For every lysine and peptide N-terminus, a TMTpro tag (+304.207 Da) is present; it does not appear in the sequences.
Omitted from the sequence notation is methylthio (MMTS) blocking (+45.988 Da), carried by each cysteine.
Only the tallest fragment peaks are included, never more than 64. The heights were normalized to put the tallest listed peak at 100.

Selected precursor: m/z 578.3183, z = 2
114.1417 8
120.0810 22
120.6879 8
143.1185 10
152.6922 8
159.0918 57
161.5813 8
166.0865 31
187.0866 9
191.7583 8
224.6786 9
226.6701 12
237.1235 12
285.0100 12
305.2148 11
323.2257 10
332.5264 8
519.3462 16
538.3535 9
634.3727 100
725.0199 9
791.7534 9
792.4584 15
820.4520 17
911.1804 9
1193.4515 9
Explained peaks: 120.0810 (imm(F)) | 159.0918 (imm(W)) | 166.0865 (y(1)) | 237.1235 (y(2)) | 305.2148 (cleaved tag) | 519.3462 (b(2)) | 634.3727 (b(3)) | 792.4584 (a(4)) | 820.4520 (b(4))
ID: TIDWVAF [secure]
Error: -6.6 ppm
Explained intensity: 65%
Cleavages seen: 5 of 6
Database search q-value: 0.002
Taxon: Homo sapiens

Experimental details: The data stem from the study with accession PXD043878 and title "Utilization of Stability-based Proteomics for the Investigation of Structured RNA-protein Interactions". Origin (species): Homo sapiens. LNCaP nuclear lysates treated with RNA ligands; SPROX, TPP or triple helix pulldown; iFASP digestion, TMT 16-plex labelling, offline C18 cleanup; LC-MS/MS on Orbitrap Exploris 480. Proteins were proteolysed with trypsin. The fragmentation method was HCD, and the measurements were made on Orbitrap Exploris 480.